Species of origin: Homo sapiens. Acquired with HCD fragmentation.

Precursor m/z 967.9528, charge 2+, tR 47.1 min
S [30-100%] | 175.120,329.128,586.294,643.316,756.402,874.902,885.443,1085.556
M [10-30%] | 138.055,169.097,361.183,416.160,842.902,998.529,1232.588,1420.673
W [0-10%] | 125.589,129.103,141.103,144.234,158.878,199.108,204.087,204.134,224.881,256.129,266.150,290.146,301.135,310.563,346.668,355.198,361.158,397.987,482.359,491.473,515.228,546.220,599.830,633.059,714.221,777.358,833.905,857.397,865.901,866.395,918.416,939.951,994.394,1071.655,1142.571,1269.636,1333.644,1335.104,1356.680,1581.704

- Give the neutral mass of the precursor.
  1933.891 Da, calculated as (m/z − 1.00728) × 2.

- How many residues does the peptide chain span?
  It contains 18 residues.

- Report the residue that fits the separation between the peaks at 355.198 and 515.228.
  Observed difference: 160.030. Matching residue: cysteine (C) with carbamidomethylation. Residue mass: 160.031.

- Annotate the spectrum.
  169.10 b2-H2O+ | 175.12 y1+ | 256.13 internal SPA | 266.15 b3-H2O+ | 290.15 y2+ | 329.13 internal PAC[+57.0215] | 355.20 b4+ | 361.18 y3+ | 416.16 internal SPAC[+57.0215] | 515.23 b5+ | 586.29 y5+ | 643.32 y6+ | 756.40 y7+ | 842.90 y16-CH4SO++ | 865.90 y16-H2O++ | 866.40 y16-NH3++ | 874.90 y16++ | 885.44 y8+ | 918.42 y17++ | 998.53 y9+ | 1085.56 y10+ | 1232.59 y11+ | 1269.64 y12-CH4SO+ | 1333.64 y12+ | 1356.68 y13-CH4SO+ | 1420.67 y13+

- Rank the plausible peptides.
  VSPAC[+57.0215]STM[+15.9949]SIELGPQADR
Certainty: confident, 99%
Lower-ranked matches: none close

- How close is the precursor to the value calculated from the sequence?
  The computed m/z is 967.9510; the error is therefore +1.9 ppm.

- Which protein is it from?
  C-Maf-inducing protein (CMIP, Q8IY22), residues 434 to 451.

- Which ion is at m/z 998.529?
  The peak at m/z 998.529 comes from y9+, that is, the last 9 residues (IELGPQADR), charge 1+.